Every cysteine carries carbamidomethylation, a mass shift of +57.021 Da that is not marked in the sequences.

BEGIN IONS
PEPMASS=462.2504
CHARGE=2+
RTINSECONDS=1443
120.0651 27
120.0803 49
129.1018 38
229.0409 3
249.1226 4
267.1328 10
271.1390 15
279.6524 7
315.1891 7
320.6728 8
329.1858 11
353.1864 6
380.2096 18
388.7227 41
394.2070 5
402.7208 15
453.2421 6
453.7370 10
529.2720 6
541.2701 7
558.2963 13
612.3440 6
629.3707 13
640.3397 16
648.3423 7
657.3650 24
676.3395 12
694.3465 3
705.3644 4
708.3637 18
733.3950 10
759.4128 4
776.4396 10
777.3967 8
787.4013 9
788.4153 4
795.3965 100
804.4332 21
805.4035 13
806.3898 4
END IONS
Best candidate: KSARDVFT
Assignment confidence: 99%
Other candidates: -
Calculated monoisotopic mass: 922.4872 Da | Error: -1.1 ppm | Intensity explained: 67% | Bonds covered: 5 of 7 | Protein's organism: Homo sapiens
Peak identities:
m/z 795.3965: y7
m/z 120.0803: imm(F)
m/z 120.0651: y1
m/z 657.3650: b6
m/z 804.4332: b7
m/z 708.3637: y6
m/z 640.3397: b6-NH3
m/z 271.1390: b5-NH3++
m/z 402.7208: b7++
m/z 558.2963: b5
m/z 629.3707: a6
m/z 329.1858: b6++
m/z 453.7370: p-NH3++
m/z 776.4396: a7
m/z 267.1328: y2
m/z 787.4013: b7-NH3
m/z 320.6728: b6-NH3++
m/z 541.2701: b5-NH3
m/z 279.6524: b5++
m/z 453.2421: p-H2O++
m/z 394.2070: b7-NH3++
m/z 249.1226: y2-H2O

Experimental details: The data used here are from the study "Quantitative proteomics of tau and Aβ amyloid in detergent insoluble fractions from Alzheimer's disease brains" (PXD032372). Sample from Homo sapiens. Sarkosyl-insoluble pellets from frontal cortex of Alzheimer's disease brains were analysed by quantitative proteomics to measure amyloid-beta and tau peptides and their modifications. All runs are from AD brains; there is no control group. The sample: material: frontal cortex; clinical group: Alzheimer's disease. The digest was prepared with Lys-N. Acquisition: HCD on Orbitrap Eclipse.